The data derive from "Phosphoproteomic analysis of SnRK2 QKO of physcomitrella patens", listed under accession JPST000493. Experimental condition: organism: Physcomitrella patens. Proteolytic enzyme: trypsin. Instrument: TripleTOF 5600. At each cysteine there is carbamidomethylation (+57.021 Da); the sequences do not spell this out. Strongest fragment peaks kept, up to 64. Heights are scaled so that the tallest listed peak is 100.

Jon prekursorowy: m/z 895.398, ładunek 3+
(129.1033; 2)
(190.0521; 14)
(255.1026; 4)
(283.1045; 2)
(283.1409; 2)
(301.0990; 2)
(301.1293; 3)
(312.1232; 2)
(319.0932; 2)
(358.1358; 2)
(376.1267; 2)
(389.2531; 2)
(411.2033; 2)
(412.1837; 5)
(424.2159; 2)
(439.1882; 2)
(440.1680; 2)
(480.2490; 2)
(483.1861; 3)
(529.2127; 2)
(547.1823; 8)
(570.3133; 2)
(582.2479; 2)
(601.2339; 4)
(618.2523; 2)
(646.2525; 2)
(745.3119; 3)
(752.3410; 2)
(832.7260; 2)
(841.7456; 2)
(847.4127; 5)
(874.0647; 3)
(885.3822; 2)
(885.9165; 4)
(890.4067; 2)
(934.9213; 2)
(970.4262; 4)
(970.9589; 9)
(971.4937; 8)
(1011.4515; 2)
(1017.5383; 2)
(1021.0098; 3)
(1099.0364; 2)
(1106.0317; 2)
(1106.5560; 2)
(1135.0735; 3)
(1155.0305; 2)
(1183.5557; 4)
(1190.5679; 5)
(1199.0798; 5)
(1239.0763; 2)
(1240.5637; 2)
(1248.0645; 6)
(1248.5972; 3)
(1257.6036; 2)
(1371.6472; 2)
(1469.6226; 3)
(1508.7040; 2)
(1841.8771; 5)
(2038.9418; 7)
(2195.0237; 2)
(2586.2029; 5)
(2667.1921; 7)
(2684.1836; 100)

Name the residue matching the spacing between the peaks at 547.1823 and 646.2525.
Gap of 99.0702 observed, consistent with residue mass 99.0684 for valine (V).

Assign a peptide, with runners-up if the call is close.
#1 [Acetyl]-M[Oxidation]EGNGVVAVYHNNGS[Phospho]GLSENQNKK: 0.99

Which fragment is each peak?
mz,ion
129.1033,y1-H2O
190.0521,b1
319.0932,b2
358.1358,int(EGNG)
389.2531,y3
424.2159,y7^2+
483.1861,b5-CH4SO
529.2127,int(YHNN)
547.1823,b5
582.2479,b6-CH4SO
618.2523,a6
646.2525,b6
745.3119,b7
847.4127,y7
874.0647,p-CH4SO^3+
885.3822,y15^2+
885.9165,y16-H3PO4^2+
934.9213,y16^2+
970.4262,y17^2+
1011.4515,y18-NH3^2+
1017.5383,y9
1106.0317,y21-H3PO4^2+
1155.0305,y21^2+
1183.5557,y22^2+
1199.0798,y23-H3PO4^2+
1239.0763,y23-H2O^2+
1248.0645,y23^2+
1257.6036,y12-H3PO4
1371.6472,y13-H3PO4
1469.6226,y13
1508.7040,y14-H3PO4
1841.8771,y17-H3PO4
2038.9418,y18
2195.0237,y20
2684.1836,p

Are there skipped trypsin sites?
No cut occurred after K23, so the count is 1.

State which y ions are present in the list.
y3, y7, y9, y13, y15, y16, y17, y18, y20, y21, y22 and y23.

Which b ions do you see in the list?
b1, b2, b5, b6 and b7.